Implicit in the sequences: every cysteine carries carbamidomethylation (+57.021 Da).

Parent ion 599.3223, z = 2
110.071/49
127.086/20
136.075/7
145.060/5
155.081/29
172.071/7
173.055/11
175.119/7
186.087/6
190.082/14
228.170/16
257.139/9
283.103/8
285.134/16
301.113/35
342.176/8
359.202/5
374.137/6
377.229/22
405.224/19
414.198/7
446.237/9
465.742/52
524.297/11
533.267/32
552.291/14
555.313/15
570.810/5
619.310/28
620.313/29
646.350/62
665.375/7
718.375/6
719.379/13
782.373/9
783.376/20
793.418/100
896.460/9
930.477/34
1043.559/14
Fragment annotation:
  110.071 H immonium
  127.086 a2
  155.081 b2
  175.119 y1
  257.139 int HF-CO
  285.134 int HF
  342.176 y3-NH3
  359.202 y3
  377.229 a4
  405.224 b4
  446.237 y4
  465.742 y8^2
  524.297 a5
  533.267 y5
  552.291 b5
  570.810 y10^2
  646.350 y6
  665.375 b6
  793.418 y7
  930.477 y8
  1043.559 y9
Sequences that fit:
- GPLHFISSPSR: 99%
PTMs: none | Precursor mass error: -0.1 ppm | Matched intensity: 68% | Backbone bonds with an ion: 9 of 10 | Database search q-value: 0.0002 | Specificity: one end was not made by the enzyme | Stretches of unproven order: P9-S10

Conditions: The study tests bulk oilseed protein isolates from rapeseed, cottonseed and soybean as cheap replacements for recombinant albumin in serum-free media for bovine muscle stem cells. The isolates were characterized by shotgun proteomics to relate their protein composition to their function in culture. Recorded for this sample: organism: Brassica napus; material: rapeseed protein isolate; extract: alkaline extraction, acid precipitation, soluble at pH 7.2, ultrafiltration 3 kDa. Cleavage enzyme: trypsin. Setup: Orbitrap Exploris 480, HCD.